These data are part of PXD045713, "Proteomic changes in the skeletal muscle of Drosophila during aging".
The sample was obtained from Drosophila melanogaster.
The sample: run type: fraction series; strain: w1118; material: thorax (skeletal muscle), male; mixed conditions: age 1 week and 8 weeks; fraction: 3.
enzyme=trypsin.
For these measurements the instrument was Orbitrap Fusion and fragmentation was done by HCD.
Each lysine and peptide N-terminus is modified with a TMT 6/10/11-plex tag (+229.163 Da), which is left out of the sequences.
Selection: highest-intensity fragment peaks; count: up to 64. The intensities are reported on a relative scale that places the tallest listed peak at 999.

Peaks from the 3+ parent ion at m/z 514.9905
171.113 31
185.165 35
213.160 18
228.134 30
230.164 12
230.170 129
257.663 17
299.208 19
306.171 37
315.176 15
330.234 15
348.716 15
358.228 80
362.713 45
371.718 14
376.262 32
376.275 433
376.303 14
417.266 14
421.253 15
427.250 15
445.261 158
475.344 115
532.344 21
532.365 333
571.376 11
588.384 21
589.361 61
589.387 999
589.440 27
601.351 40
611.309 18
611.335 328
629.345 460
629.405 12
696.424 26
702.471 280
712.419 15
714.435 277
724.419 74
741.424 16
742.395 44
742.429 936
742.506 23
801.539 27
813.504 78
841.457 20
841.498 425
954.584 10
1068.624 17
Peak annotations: y1 +K at 376.275; y2 +V at 475.344; y3 +G at 532.365; y4 +G at 589.387; y5 +L at 702.471; y6 +V at 801.539; b1 +Q at 358.228; b2 +S at 445.261; b4 +PS at 629.345; b5 +L at 742.429; b6 +V at 841.498; b7 +L at 954.584; b9 +GG at 1068.624; y4-H2O at 571.376; b2-H2O at 427.250; b4-H2O at 611.335; b5-H2O at 724.419; a1 at 330.234; a2 at 417.266; a4 at 601.351; a5 at 714.435; a6 at 813.504; LG internal at 171.113; LV-CO internal at 185.165; LV internal at 213.160; LGG internal at 228.134; whole tag at 230.170
Assignment: QSPSLVLGGVK (confidence 0.99)
Formula: C64[13C]8H125N15[15N]2O19 | Monoisotopic mass: 1541.9547 Da | Mass error: -3.2 ppm | Protein match: Protein kinase shaggy (sgg, P18431)